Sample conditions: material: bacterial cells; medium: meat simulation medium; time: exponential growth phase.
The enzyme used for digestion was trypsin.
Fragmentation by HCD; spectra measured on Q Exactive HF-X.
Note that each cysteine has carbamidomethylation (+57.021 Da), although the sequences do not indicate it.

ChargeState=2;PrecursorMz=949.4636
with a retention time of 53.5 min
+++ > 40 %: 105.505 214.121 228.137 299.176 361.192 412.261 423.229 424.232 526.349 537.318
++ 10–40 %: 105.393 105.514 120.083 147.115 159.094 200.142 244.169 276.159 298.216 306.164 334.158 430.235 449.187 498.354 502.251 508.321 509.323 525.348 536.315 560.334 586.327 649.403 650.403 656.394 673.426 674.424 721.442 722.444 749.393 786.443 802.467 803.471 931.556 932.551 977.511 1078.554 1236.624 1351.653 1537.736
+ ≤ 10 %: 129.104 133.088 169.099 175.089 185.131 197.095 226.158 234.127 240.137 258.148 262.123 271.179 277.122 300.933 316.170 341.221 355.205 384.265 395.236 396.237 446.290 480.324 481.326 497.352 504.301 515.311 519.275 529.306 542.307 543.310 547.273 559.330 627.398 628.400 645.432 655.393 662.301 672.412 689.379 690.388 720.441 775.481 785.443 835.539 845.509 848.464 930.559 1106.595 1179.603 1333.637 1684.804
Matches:
  VNFWDGTTEVYGVGEPK, probability 99%
Modifications: none; Theoretical neutral mass: 1896.8894 Da; Precursor error: +12.2 ppm; Bond coverage: 14 of 16; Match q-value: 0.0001; Taxon: Carnobacterium divergens; Residues whose order the peaks leave open: V1-N2, G14-E15
Explained peaks: 120.083: Imm-F; 129.104: y1-H2O; 147.115: y1; 159.094: Imm-W; 197.095: b2-NH3; 214.121: b2; 226.158: y2-H2O; 244.169: y2; 355.205: y3-H2O; 361.192: b3; 430.235: y4; 449.187: internal FWD; 519.275: a4; 529.306: y5; 547.273: b4; 586.327: y6; 662.301: b5; 749.393: y7; 848.464: y8; 977.511: y9; 1078.554: y10; 1179.603: y11; 1236.624: y12; 1333.637: y13-H2O; 1351.653: y13; 1537.736: y14; 1684.804: y15